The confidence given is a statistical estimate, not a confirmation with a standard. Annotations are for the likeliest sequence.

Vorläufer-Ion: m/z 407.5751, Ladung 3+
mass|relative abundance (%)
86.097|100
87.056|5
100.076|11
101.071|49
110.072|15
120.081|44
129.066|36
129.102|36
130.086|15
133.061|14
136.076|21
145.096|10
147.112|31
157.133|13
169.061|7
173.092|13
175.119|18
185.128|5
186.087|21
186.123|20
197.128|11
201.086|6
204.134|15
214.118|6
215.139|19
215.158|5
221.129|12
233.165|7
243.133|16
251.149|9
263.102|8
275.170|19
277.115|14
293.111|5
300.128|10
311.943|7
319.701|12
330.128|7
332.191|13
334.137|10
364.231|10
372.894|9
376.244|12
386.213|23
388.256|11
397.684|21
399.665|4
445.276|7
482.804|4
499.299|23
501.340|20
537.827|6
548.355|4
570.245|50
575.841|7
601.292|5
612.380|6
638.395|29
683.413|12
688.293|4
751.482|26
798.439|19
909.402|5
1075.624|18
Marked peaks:
147.112 y1 +K
204.134 y2 +G
275.170 y3 +A
388.256 y4 +L
501.340 y5 +I
638.395 y6 +H
319.701 y6^2
751.482 y7 +L
376.244 y7^2
482.804 y9^2 +NV
129.066 b2 +AG
129.102 y1-H2O
130.086 y1-NH3
186.123 y2-H2O
1075.624 y10-NH3
101.071 a2
157.133 int(LA-CO)
185.128 int(LA)
186.087 int(GQ)
214.118 int(NV)
251.149 int(LH)
300.128 int(GQN)
364.231 int(LHI)
86.097 L/I immonium
87.056 N immonium
110.072 H immonium
Putative peptide: AGQNVLHILAGK - 0.99
Modifications: none
Chemical formula: C54H93N17O15
Precursor error: -0.2 ppm
Intensity explained: 53%
Order not fixed by the main ion series: A1-G2, N4-V5

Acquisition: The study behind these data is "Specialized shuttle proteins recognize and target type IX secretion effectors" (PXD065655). Sampled organism(s): Flavobacterium johnsoniae. The protease here was trypsin. MS/MS acquired on Q Exactive Plus. Charge deconvolution was applied to those fragments whose charge was readable.